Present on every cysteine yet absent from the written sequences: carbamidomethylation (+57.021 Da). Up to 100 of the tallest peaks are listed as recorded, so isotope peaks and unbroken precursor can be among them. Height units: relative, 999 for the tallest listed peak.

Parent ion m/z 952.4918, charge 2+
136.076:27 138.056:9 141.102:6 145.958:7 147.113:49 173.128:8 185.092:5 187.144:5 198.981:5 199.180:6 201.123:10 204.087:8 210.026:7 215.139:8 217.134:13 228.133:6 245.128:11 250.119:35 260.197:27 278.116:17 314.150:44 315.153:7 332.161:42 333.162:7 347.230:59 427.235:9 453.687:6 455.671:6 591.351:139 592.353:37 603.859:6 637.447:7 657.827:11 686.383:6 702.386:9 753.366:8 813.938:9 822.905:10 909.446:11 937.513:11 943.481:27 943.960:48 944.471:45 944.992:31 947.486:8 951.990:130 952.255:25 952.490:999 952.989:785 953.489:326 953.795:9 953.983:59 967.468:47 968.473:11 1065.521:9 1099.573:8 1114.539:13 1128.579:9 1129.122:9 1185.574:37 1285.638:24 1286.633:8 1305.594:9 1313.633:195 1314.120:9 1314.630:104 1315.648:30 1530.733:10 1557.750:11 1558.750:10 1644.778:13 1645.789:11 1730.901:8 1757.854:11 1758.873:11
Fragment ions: y1 = 147.113, y2 = 260.197, y3 = 347.230, y5 = 591.351, y8 = 937.513, y14^2 = 813.938, b2 = 278.116, b6 = 753.366, b8 = 967.468, b9 = 1114.539, b10 = 1185.574, b11 = 1313.633, b13 = 1557.750, b14 = 1644.778, b14^2 = 822.905, b15 = 1757.854, y6-NH3 = 702.386, a2 = 250.119, a11 = 1285.638, precursor-H2O^2 = 943.481, precursor-NH3^2 = 943.960, precursor^2 = 952.490, SL-CO internal = 173.128, SL internal = 201.123, PF-CO internal = 217.134, PF internal = 245.128, PFS-H2O internal = 314.150, PFS internal = 332.161, Imm-Y = 136.076, PFS-H2O internal iso1 = 315.153, PFS internal iso1 = 333.162, y5 iso1 = 592.353, precursor^2 iso1 = 952.989, precursor^2 iso2 = 953.489, precursor^2 iso3 = 953.983, b8 iso1 = 968.473, a11 iso1 = 1286.633, b11 iso1 = 1314.630, b13 iso1 = 1558.750, b14 iso1 = 1645.789
Proposed peptides:
* NYGYVRVDFAQPFSLK: 0.99
Formula: C90H130N22O24
Theoretical neutral mass: 1902.9628 Da
Bonds covered: 9 of 15
Protein match: Glycerol-3-phosphate acyltransferase 1, mitochondrial (Gpam, Q61586)
Species: Mus musculus
Order not shown by the fragments: N1-Y2, G3-R6, V7-D8, P12-F13

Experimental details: Origin (species): Mus musculus. Sample conditions: material: primary hepatocytes; genotype: liver-specific Cluh knockout. Cleaved with trypsin. Data were collected with HCD fragmentation on Q Exactive.